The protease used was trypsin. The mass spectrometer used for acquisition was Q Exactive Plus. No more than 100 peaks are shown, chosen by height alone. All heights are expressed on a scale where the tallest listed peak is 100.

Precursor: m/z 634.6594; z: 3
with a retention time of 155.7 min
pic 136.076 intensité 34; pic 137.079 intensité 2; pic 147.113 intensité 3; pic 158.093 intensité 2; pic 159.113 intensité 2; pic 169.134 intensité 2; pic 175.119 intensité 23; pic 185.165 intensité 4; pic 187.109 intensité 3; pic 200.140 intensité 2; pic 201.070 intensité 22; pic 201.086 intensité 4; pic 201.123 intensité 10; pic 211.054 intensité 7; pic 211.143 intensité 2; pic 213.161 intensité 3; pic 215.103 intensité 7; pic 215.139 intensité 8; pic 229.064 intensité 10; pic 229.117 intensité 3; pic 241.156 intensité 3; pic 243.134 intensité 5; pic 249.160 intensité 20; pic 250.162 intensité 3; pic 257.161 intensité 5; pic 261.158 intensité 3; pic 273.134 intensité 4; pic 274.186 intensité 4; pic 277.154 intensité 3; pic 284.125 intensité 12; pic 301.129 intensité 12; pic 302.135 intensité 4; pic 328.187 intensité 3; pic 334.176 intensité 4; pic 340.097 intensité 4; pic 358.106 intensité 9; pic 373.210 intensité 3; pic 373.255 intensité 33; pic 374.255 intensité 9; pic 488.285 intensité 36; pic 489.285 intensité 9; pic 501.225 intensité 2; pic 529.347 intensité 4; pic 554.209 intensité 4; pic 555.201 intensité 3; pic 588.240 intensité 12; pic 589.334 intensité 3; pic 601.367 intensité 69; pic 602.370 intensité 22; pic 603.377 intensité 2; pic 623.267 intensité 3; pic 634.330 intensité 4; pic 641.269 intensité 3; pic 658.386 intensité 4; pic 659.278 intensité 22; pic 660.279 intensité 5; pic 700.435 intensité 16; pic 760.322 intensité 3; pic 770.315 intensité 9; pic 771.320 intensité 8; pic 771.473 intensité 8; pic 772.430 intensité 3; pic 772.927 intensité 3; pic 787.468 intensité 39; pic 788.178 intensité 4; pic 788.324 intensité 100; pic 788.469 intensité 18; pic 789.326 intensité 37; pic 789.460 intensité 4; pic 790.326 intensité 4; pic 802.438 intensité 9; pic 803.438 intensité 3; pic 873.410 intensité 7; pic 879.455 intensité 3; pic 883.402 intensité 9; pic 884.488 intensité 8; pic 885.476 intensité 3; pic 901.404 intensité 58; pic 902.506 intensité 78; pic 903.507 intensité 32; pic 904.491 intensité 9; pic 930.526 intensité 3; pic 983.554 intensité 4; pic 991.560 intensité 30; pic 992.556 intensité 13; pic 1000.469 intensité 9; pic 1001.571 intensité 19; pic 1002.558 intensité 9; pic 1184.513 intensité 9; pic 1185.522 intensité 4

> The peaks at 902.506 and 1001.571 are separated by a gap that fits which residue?
It works out to 99.065, which fits valine (V) (residue mass 99.068).

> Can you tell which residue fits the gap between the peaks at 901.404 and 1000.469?
Gap of 99.065 observed, consistent with residue mass 99.068 for valine (V).

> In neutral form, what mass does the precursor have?
1900.956 Da, obtained as 3 × (m/z − 1.00728).

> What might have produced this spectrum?
HYTEGAELVDSVLDVVR
Est. probability: 99%

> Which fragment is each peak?
y1	175.119
y2	274.186
y3	373.255
y4	488.285
y5	601.367
y6	700.435
y7	787.468
y8	902.506
y9	1001.571
b2	301.129
b5	588.240
b6	659.278
b7	788.324
b8	901.404
b9	1000.469
y1-NH3	158.093
y2-NH3	257.161
y8-H2O	884.488
y8-NH3	885.476
y9-H2O	983.554
b6-H2O	641.269
b7-H2O	770.315
b8-H2O	883.402
b11-H2O	1184.513
a2	273.134
a7	760.322
a8	873.410
internal SV-CO	159.113
internal LV-CO	185.165
internal SV	187.109
internal AE	201.086
internal LD-CO	201.123
internal LV	213.161
internal VD	215.103
internal EL-CO	215.139
internal LD	229.117
internal EL	243.134
internal VDS-H2O	284.125
internal VDS	302.135
internal LVD	328.187
Y immonium	136.076
Y immonium isotope	137.079
y3 isotope	374.255
y4 isotope	489.285
y5 isotope	602.370
y5 2nd isotope	603.377
b6 isotope	660.279
b7-H2O isotope	771.320
y7 isotope	788.469
b7 isotope	789.326
b7 2nd isotope	790.326
y8 isotope	903.507
b11-H2O isotope	1185.522

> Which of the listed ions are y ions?
y1, y2, y3, y4, y5, y6, y7, y8 and y9.

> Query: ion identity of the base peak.
The signal at m/z 788.324 corresponds to b7, namely the first 7 residues (HYTEGAE), charge 1+.

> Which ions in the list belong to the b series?
b2, b5, b6, b7, b8 and b9.